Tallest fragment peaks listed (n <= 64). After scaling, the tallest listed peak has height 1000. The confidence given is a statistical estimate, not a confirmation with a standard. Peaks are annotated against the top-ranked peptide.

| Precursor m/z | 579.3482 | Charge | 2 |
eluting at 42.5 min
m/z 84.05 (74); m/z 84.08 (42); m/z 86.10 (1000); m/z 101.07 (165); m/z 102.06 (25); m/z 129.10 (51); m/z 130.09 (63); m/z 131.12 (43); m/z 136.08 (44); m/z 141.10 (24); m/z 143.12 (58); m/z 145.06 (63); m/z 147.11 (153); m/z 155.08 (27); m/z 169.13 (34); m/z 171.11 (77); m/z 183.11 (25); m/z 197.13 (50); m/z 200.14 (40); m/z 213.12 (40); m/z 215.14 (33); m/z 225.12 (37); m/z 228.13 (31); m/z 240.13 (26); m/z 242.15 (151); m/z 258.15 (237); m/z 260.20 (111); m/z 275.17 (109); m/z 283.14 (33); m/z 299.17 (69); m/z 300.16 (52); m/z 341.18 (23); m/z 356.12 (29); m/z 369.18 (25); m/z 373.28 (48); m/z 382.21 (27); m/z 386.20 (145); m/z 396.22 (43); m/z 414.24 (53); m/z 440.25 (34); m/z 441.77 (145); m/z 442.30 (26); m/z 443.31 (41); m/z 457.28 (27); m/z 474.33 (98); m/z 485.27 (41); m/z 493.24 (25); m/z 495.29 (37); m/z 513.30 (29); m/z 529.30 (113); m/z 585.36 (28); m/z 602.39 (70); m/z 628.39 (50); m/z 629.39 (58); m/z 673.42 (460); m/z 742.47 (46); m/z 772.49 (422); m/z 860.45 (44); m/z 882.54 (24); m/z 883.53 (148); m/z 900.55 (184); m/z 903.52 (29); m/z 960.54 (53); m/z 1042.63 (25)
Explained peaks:
147.11: y(1) +K
260.20: y(2) +L
373.28: y(3) +I
474.33: y(4) +T
602.39: y(5) +Q
673.42: y(6) +A
772.49: y(7) +V
900.55: y(8) +Q
145.06: b(2) +SG
258.15: b(3) +L
386.20: b(4) +Q
485.27: b(5) +V
129.10: y(1)-H2O
130.09: y(1)-NH3
585.36: y(5)-NH3
882.54: y(8)-H2O
883.53: y(8)-NH3
441.77: y(8)-H2O²⁺
240.13: b(3)-H2O
369.18: b(4)-NH3
457.28: a(5)
143.12: int. GL-CO
171.11: int. GL
197.13: int. TI-H2O
200.14: int. QV-CO
215.14: int. TI
228.13: int. QV
242.15: int. LQ
299.17: int. GLQ
414.24: int. AQTI
84.05: Imm-Q-NH3
84.08: Imm-K-NH3
86.10: Imm-L/I
101.07: Imm-Q
Ranked matches:
1) SGLQVAQTILK, probability 99%
Formula: C51H92N14O16 | Calculated mass: 1156.6816 Da | Matched intensity: 78% | Protein's organism: Synechocystis sp.

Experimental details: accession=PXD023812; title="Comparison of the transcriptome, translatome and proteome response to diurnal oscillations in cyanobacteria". The sample analysed here came from Synechocystis sp. PCC 6803 substr. GT-I. Conditions of this sample: strain: PCC 6803 substrain GT-I; material: cells; medium: BG-11; setting: turbidostat photobioreactor, artificial day-night light regime, 7% CO2. The protein sample was treated with trypsin for digestion. Mass spectrometer: Q Exactive HF. Fragmentation method: HCD.